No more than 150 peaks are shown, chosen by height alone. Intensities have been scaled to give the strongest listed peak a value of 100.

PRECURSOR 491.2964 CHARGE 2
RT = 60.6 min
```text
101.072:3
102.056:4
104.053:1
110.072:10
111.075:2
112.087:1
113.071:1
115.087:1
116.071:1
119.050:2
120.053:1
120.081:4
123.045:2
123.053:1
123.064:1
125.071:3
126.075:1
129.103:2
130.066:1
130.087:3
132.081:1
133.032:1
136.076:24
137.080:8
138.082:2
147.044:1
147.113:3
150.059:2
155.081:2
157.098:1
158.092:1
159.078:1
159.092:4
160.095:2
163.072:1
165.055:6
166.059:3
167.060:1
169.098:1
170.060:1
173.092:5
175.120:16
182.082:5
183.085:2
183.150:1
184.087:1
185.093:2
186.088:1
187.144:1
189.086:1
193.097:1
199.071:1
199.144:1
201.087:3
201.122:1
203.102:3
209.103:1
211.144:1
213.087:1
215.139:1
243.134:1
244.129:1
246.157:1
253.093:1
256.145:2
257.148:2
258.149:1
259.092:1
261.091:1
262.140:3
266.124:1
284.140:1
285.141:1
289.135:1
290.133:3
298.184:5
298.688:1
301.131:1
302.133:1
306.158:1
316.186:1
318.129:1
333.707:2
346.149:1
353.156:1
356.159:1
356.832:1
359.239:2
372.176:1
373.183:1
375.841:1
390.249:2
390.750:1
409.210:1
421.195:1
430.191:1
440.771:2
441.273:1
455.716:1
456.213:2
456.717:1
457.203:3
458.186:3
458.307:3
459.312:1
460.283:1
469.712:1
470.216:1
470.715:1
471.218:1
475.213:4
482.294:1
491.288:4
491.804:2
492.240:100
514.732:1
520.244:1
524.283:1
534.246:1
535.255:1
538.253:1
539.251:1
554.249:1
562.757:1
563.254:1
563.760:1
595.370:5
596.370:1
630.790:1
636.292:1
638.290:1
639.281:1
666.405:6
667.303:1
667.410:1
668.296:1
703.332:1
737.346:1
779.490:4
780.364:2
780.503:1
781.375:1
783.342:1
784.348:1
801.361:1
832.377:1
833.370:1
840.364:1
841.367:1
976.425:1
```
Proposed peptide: TTLAHVIAR, 0.99
Modified residues: none
Theoretical neutral mass: 980.5767 Da
Error: +1.6 ppm
Intensity explained: 20%
Backbone bonds with an ion: 8 of 8
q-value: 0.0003
Stretches of unproven order: none
Fragment matches:
mz,ion
110.072,Imm-H
111.075,Imm-H 13C
112.087,Imm-R-NH3
158.092,y1-NH3
175.120,y1
185.093,b2-H2O
203.102,b2
246.157,y2
298.184,y5++
298.688,y5++ 13C
316.186,b3
333.707,y6++
359.239,y3
390.249,y7++
390.750,y7++ 13C
440.771,y8++
441.273,y8++ 13C
458.307,y4
459.312,y4 13C
482.294,parent-H2O++
524.283,b5
595.370,y5
596.370,y5 13C
666.405,y6
667.410,y6 13C
779.490,y7

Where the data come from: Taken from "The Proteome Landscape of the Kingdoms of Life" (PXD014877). Experimental condition: organism: Gallus gallus; fraction: high-pH fraction 7. Digested with trypsin. The measurements used Q Exactive as the mass spectrometer and HCD for fragmentation.